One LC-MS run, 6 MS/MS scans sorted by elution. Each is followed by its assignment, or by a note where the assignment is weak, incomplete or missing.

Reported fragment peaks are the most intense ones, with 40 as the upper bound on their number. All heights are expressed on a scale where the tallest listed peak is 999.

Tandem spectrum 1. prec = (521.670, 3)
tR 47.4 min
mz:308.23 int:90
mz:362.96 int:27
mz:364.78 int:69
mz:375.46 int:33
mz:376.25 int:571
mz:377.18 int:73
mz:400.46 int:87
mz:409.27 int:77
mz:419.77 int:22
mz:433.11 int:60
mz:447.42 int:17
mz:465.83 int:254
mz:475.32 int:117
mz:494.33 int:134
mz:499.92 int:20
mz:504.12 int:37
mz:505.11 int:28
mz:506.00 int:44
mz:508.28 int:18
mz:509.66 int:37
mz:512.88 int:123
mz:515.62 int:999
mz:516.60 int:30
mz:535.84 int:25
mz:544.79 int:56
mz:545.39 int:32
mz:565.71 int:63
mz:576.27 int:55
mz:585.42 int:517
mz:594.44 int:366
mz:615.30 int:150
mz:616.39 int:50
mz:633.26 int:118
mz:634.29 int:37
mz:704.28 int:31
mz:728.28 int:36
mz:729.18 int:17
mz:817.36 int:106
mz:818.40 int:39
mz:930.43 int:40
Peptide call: no reliable match

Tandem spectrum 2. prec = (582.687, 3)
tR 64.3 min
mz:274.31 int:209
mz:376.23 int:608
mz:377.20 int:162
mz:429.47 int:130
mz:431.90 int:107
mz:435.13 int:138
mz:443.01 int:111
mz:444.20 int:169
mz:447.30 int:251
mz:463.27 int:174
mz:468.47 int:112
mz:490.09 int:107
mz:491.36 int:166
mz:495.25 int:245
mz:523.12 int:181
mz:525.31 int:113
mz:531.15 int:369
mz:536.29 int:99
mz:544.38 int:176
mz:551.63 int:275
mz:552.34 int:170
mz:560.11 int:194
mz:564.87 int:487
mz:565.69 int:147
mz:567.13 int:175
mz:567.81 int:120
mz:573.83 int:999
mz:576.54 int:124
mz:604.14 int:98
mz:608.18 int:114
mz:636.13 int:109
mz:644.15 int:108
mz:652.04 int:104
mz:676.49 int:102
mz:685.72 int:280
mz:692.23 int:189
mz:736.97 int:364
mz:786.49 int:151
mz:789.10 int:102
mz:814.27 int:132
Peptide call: [+229.1629]-TAAFQALGLLSVAVR 85%
Marked peaks:
mz:274.31 int:209 <n/a>
mz:376.23 int:608 <n/a>
mz:377.20 int:162 <n/a>
mz:429.47 int:130 <n/a>
mz:431.90 int:107 <n/a>
mz:435.13 int:138 <n/a>
mz:443.01 int:111 <n/a>
mz:444.20 int:169 <y4>
mz:447.30 int:251 <n/a>
mz:463.27 int:174 <n/a>
mz:468.47 int:112 <n/a>
mz:490.09 int:107 <n/a>
mz:491.36 int:166 <n/a>
mz:495.25 int:245 <b8^2>
mz:523.12 int:181 <n/a>
mz:525.31 int:113 <n/a>
mz:531.15 int:369 <y5>
mz:536.29 int:99 <n/a>
mz:544.38 int:176 <n/a>
mz:551.63 int:275 <b9^2>
mz:552.34 int:170 <n/a>
mz:560.11 int:194 <n/a>
mz:564.87 int:487 <n/a>
mz:565.69 int:147 <n/a>
mz:567.13 int:175 <n/a>
mz:567.81 int:120 <n/a>
mz:573.83 int:999 <n/a>
mz:576.54 int:124 <n/a>
mz:604.14 int:98 <n/a>
mz:608.18 int:114 <b10^2>
mz:636.13 int:109 <n/a>
mz:644.15 int:108 <y6>
mz:652.04 int:104 <b11^2>
mz:676.49 int:102 <n/a>
mz:685.72 int:280 <n/a>
mz:692.23 int:189 <n/a>
mz:736.97 int:364 <b13^2>
mz:786.49 int:151 <b14^2>
mz:789.10 int:102 <n/a>
mz:814.27 int:132 <y8>

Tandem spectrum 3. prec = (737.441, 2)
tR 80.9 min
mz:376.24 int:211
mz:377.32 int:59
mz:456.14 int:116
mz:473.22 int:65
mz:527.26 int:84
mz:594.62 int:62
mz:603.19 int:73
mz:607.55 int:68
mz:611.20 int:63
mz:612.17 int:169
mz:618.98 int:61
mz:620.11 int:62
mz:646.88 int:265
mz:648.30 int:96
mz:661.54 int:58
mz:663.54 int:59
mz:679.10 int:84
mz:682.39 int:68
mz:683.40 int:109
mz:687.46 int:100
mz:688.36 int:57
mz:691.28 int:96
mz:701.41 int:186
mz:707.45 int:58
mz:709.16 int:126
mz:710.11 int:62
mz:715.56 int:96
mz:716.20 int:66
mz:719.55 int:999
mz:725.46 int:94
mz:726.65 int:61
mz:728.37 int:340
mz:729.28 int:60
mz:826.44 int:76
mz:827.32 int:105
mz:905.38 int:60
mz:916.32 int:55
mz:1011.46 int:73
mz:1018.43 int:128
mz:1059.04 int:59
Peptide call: no reliable match

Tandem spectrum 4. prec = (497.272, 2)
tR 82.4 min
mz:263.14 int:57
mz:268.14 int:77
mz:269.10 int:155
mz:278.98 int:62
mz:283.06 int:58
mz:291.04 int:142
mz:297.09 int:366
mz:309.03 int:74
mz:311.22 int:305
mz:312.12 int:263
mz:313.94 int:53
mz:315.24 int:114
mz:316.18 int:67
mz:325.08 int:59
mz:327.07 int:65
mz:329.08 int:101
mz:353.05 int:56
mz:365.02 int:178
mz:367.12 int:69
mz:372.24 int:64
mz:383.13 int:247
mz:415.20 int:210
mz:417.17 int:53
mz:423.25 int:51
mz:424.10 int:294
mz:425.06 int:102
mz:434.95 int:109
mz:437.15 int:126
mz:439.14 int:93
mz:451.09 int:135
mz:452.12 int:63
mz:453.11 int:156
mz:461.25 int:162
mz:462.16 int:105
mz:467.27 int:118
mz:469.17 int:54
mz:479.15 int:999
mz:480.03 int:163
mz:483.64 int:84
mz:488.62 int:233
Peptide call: unidentified

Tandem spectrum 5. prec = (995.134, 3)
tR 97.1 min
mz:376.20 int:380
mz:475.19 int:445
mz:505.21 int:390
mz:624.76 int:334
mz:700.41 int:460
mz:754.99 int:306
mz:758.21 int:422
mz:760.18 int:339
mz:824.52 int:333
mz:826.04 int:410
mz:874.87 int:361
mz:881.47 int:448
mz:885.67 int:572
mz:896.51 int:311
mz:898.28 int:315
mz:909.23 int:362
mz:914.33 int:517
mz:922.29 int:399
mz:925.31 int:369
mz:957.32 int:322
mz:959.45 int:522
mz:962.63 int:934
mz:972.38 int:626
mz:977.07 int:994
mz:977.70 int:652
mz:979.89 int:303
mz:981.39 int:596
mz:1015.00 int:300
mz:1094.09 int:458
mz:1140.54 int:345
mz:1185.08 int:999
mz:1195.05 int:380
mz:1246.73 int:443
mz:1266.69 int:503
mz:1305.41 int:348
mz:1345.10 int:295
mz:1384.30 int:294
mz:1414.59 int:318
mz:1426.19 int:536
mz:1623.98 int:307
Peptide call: not identified

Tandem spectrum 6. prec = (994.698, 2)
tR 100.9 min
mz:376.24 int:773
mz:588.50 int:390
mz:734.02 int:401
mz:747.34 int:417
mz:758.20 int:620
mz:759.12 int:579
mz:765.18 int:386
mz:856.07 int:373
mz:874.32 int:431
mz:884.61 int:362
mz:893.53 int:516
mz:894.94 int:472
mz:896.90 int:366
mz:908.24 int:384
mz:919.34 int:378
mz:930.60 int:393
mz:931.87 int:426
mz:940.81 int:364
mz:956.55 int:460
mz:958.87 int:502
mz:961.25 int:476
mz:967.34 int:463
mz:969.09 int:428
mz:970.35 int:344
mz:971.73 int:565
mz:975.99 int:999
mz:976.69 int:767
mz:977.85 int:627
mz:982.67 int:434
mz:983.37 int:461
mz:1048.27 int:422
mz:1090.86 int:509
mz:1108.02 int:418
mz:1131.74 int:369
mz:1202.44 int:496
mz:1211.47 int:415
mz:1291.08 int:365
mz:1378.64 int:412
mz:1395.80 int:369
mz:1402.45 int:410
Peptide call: no confident match

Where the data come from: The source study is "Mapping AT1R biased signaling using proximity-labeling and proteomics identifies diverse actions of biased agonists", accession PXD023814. Organism(s): Homo sapiens. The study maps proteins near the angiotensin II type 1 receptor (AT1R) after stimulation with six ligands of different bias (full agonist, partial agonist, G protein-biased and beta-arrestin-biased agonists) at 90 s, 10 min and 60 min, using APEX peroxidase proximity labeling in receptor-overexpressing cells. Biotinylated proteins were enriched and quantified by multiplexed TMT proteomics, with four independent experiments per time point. The sample: material: cells (streptavidin-enriched proximity-labeled proteins); genotype: doxycycline-inducible AT1R-APEX overexpression; extract: biotin-streptavidin enrichment; method: TMT multiplexed labeling, Orbitrap. The digestion used trypsin. Tandem mass spectra were obtained by CID. MS2 resolution: low (0.5 m/z tolerance).